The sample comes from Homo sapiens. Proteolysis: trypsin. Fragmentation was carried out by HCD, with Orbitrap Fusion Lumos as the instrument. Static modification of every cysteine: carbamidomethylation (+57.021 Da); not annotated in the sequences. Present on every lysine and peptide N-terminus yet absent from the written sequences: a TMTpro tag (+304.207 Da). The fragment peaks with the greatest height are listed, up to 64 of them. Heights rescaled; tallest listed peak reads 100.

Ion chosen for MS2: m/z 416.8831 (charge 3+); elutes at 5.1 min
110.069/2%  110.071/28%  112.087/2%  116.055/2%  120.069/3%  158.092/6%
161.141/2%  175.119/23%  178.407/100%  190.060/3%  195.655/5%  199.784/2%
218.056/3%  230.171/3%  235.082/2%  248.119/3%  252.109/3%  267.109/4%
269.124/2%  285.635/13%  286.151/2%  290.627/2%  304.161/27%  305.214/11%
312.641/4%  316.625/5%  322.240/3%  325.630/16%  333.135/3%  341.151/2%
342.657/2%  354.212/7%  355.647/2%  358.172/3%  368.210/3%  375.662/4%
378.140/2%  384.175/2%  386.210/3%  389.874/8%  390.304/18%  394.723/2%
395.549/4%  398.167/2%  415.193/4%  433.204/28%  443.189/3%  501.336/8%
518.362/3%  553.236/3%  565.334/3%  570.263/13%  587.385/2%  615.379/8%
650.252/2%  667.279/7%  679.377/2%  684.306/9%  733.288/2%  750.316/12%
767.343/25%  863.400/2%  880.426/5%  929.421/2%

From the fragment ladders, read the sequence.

The 3+ precursor ion, m/z 416.8831, has neutral mass 1247.627 Da.

y fragments, read from the C-terminus, starting with one water and one proton (19.018):
y1 175.119: +156.101 = R
y2 304.161: +129.042 = E
y3 433.204: +129.043 = E
y4 570.263: +137.059 = H
y5 684.306: +114.043 = N
The last y ion falls 564.33 short of MH+, which corresponds to perhaps L/I + M(+15.99), or P + Y, after taking off the terminal +304.21 (order unknown)

The b ladder begins at 1.007 (a proton) and is read from the N-terminus:
b2 565.334: +564.327 = perhaps L/I + M(+15.99), or P + Y, after taking off the terminal +304.21 (order unknown)
b3 679.377: +114.043 = N

Putting the steps together: (564.327 Da)NHEER. This is not a full sequence.

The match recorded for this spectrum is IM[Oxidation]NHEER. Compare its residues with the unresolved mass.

Gap 564.327 -> [TMTpro]-IM[Oxidation] (564.327)
The whole peptide comes to 1247.625 Da, against 1247.627 measured.

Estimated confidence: very high
Explained peaks:
110.071  imm(H)
112.087  imm(R-NH3)
158.092  y1-NH3
175.119  y1
285.635  y4++
286.151  y2-H2O
304.161  y2
305.214  tag ion
342.657  y5++
390.304  a1
395.549  precursor-CH4SO+++
415.193  y3-H2O
433.204  y3
501.336  b2-CH4SO
553.236  y4-NH3
565.334  b2
570.263  y4
615.379  b3-CH4SO
667.279  y5-NH3
679.377  b3
684.306  y5
767.343  y6-CH4SO